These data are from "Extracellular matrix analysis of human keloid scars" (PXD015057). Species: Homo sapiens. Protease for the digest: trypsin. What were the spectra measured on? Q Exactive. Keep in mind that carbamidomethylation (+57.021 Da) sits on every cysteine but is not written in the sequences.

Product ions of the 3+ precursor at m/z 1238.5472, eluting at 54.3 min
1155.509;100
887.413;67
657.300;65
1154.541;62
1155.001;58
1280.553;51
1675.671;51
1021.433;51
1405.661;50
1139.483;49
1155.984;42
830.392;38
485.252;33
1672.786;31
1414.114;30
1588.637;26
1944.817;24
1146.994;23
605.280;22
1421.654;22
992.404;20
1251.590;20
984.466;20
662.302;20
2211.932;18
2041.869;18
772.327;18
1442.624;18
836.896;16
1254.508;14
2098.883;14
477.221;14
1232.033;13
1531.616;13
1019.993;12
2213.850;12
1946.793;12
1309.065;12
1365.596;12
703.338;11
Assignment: GPQGHQGPAGPP[+15.9949]GPPGPP[+15.9949]GPP[+15.9949]GVSGGGYDFGYDGDFYR
Estimated probability: 65%
Alternative assignments: anything else (35%)
Peaks accounted for: 1155.509 is y22²⁺ 13C; 887.413 is b10; 657.300 is y5; 1154.541 is b13; 1155.001 is y22²⁺; 1280.553 is y25²⁺; 1675.671 is y15; 1021.433 is y19²⁺; 1405.661 is b16; 1139.483 is y9; 830.392 is b9; 485.252 is y3; 1672.786 is b19; 1414.114 is y28²⁺; 1588.637 is y14; 1944.817 is y18; 605.280 is b6; 992.404 is y8; 1251.590 is b14; 984.466 is b11; 662.302 is b7; 2211.932 is y21; 2041.869 is y19; 772.327 is y6; 1442.624 is y29²⁺; 836.896 is b19²⁺; 1254.508 is y10; 2098.883 is y20; 477.221 is b5; 1232.033 is y24²⁺; 1531.616 is y13; 1019.993 is b23²⁺; 1309.065 is y26²⁺; 1365.596 is y27²⁺; 703.338 is b16²⁺